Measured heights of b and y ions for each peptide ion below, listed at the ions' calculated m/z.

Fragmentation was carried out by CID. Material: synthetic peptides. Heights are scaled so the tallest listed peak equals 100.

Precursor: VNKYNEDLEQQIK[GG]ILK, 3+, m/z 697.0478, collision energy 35
214.119	3	b2
253.142	1	b4++
260.197	15	y2
308.213	7	y4++
342.214	8	b3
364.755	3	y5++
373.281	30	y3
374.685	6	b6++
428.784	4	y6++
432.198	5	b7++
488.740	4	b8++
492.814	14	y7++
505.277	13	b4
553.262	10	b9++
557.335	10	y8++
613.877	26	y9++
615.419	100	y4
617.291	21	b10++
619.320	12	b5
671.390	16	y10++
681.320	34	b11++
728.503	72	y5
735.912	8	y11++
737.862	19	b12++
748.362	17	b6
792.933	17	y12++
856.561	62	y6
858.931	40	b13++
863.389	34	b7
874.465	71	y13++
915.473	37	b14++
938.512	45	y14++
972.015	98	b15++
976.473	25	b8
984.620	40	y7
995.534	14	y15++
1105.516	26	b9
1113.663	11	y8
1226.747	1	y9
1233.575	11	b10
1361.633	4	b11
1474.717	10	b12

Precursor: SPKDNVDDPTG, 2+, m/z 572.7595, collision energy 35
177.087	2	y2
274.140	45	y3
313.187	3	b3
389.167	15	y4
428.214	4	b4
436.193	3	b8++
480.717	1	y9++
484.720	18	b9++
504.194	13	y5
529.243	5	y10++
535.243	45	b10++
542.257	4	b5
603.262	3	y6
641.325	31	b6
717.305	2	y7
756.352	26	b7
832.332	5	y8
871.379	100	b8
960.427	2	y9
968.432	2	b9

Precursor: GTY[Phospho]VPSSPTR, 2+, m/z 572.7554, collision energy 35
322.672	1	y6++
373.219	9	y3
402.106	15	b3
460.251	5	y4
493.721	2	y8++
501.174	62	b4
544.245	5	y9++
547.283	5	y5
598.227	2	b5
644.336	100	y6
685.259	2	b6
743.405	10	y7
772.291	5	b7
970.392	1	b9
986.434	6	y8

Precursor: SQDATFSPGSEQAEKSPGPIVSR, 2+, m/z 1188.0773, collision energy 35
361.219	2	y3
503.210	2	b5
571.356	6	y5
628.378	7	y6
650.278	2	b6
699.373	6	y13++
725.430	100	y7
737.310	4	b7
742.889	2	y14++
771.400	4	y15++
782.350	3	b15++
812.462	77	y8
819.926	35	y16++
834.363	1	b8
863.442	28	y17++
874.392	2	b17++
891.384	1	b9
936.976	18	y18++
940.557	39	y9
987.500	17	y19++
1007.971	1	b20++
1023.019	79	y20++
1057.505	2	b21++
1069.600	19	y10
1080.532	20	y21++
1107.459	2	b11
1140.637	16	y11
1144.561	6	y22++
1235.517	2	b12
1268.696	17	y12
1306.555	3	b13
1397.738	9	y13
1435.597	9	b14
1484.770	7	y14
1541.792	10	y15
1563.692	9	b15
1638.845	96	y16
1650.724	21	b16
1725.877	26	y17
1804.798	2	b18
1872.945	6	y18
1973.993	2	y19

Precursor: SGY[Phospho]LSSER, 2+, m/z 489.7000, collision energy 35
145.061	3	b2
175.119	9	y1
304.162	9	y2
388.090	100	b3
391.194	45	y3
417.673	5	y6++
446.184	31	y7++
478.226	89	y4
501.174	23	b4
588.207	13	b5
591.310	95	y5
804.281	4	b7
834.339	37	y6
891.361	2	y7